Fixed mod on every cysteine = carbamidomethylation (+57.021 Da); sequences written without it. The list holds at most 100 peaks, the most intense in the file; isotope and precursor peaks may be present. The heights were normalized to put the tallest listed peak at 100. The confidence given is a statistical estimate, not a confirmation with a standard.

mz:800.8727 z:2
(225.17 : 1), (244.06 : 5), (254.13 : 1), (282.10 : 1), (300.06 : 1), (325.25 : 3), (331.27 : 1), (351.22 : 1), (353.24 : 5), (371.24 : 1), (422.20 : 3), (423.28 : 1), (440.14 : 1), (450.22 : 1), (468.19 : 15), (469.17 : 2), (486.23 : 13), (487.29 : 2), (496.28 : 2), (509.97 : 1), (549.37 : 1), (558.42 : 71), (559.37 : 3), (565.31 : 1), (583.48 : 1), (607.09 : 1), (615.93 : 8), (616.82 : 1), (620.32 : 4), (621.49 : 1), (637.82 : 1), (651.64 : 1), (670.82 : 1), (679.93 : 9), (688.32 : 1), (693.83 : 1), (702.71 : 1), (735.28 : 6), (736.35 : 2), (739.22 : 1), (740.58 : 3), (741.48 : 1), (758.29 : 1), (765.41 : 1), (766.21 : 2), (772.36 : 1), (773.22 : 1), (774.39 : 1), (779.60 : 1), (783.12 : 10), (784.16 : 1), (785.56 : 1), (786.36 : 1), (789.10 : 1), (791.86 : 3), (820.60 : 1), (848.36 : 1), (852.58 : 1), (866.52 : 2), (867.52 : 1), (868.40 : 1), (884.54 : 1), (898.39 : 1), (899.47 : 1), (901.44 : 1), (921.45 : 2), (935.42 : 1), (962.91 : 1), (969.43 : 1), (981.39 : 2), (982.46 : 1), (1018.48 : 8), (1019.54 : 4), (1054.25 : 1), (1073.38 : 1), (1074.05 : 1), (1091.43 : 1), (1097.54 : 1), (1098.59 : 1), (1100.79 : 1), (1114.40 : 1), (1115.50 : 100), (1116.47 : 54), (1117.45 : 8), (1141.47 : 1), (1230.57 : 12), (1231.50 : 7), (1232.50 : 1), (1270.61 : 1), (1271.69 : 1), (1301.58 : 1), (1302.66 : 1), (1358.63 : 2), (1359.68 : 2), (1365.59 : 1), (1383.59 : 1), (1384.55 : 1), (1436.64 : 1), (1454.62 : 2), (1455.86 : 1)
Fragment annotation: 620.32 = y_5, 735.28 = y_6 +D, 1018.48 = y_8 +PW, 1115.50 = y_9 +P, 558.42 = y_9^2+, 1230.57 = y_10 +D, 615.93 = y_10^2+, 1358.63 = y_12 +GA, 679.93 = y_12^2+, 486.23 = b_5, 353.24 = b_4-H2O, 468.19 = b_5-H2O, 791.86 = p-H2O^2+, 487.29 = b_5 M+1, 621.49 = y_5 M+1, 1019.54 = y_8 M+1, 1116.47 = y_9 M+1, 1231.50 = y_10 M+1, 1359.68 = y_12 M+1
Suggested sequence: ELGADPPWDCELAK
Probability correct: 99%
Modified residues: only the fixed ones | Theoretical neutral mass: 1599.7239 Da | Bond coverage: 6 of 13 | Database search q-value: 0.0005 | Protein: Putative isocitrate lyase subunit B (aceAb, O07717) | Neutral mass: 1599.731 Da | Stretches of unproven order: E1-L2, G3-A4, P7-W8, C10-K14

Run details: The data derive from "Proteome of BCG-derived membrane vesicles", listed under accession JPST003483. The sample was sourced from Mycobacterium tuberculosis variant bovis BCG. The proteomes of membrane vesicles (extracellular vesicles) from Mycobacterium bovis BCG were compared between two culture conditions: static culture in Sauton's medium, used for vaccine production, and planktonic culture in Mueller-Hinton II broth. Two samples came from each condition. Experimental condition: strain: BCG; material: membrane vesicles; extract: SDS-PAGE in-gel tryptic digest. Digestion protease: trypsin. Spectrometer: LTQ Orbitrap Velos Pro. Fragment m/z values are accurate only to about 0.5.